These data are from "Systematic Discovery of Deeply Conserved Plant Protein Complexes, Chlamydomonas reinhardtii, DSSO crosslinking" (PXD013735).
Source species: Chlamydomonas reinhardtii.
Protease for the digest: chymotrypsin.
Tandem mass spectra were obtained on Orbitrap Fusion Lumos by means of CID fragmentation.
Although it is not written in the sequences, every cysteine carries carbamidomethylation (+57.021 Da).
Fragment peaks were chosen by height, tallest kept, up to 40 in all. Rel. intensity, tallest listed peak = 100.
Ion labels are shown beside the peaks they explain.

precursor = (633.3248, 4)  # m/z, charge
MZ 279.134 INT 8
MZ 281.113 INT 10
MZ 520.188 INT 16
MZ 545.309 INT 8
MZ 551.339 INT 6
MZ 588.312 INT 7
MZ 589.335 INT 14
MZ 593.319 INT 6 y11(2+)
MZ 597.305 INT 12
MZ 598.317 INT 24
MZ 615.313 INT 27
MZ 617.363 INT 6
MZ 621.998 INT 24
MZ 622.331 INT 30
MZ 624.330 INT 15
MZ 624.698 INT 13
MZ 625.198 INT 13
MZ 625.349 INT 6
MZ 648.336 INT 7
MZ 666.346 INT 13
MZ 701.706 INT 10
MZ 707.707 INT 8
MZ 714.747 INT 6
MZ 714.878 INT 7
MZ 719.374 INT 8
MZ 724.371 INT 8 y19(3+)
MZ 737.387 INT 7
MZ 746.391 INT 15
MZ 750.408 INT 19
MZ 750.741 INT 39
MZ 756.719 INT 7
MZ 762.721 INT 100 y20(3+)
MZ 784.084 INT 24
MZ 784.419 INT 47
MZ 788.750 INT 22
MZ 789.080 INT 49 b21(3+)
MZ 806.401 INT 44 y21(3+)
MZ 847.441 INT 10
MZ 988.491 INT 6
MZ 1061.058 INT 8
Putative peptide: IMDTNEEERVKGITVEVGRAHF 0.60 or something else 0.40
Neutral mass: 2529.270 Da